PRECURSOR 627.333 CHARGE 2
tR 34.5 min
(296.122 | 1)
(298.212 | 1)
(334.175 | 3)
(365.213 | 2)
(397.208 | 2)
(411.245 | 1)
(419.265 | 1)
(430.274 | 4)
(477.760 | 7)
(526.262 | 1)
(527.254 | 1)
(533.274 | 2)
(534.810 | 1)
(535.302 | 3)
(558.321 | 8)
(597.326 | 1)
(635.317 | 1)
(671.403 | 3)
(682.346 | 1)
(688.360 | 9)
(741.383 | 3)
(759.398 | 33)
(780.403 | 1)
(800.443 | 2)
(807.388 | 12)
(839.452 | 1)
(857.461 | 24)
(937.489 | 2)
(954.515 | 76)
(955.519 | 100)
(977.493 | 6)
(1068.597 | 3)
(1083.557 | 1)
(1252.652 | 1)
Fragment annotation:
mz,ion
397.208,b4
411.245,y3
477.760,y8(2+)
533.274,y9-H2O(2+)
558.321,y4
671.403,y5
800.443,y6
839.452,y7-H2O
857.461,y7
937.489,y8-NH3
954.515,y8
1083.557,y9
Best candidate: GLEPGELFVHR
Conf.: very high, 99%
Chemical formula: C57H88N16O16 | Share of listed intensity explained: 40% | Protein: Carbonic anhydrase 2 (can, P61517) | Taxon: Escherichia coli | Neutral mass: 1252.651 Da | Specificity: one end was not made by the enzyme | Residues whose order the peaks leave open: G1-L2, V9-R11

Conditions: The study covers Saccharomyces cerevisiae and Escherichia coli str. K-12 substr. W3110. The sample: extract: newly synthesised protein eluate (amino acid-blocked streptavidin beads). Protein cleavage by trypsin. Spectra were acquired on Bruker Daltonics timsTOF series.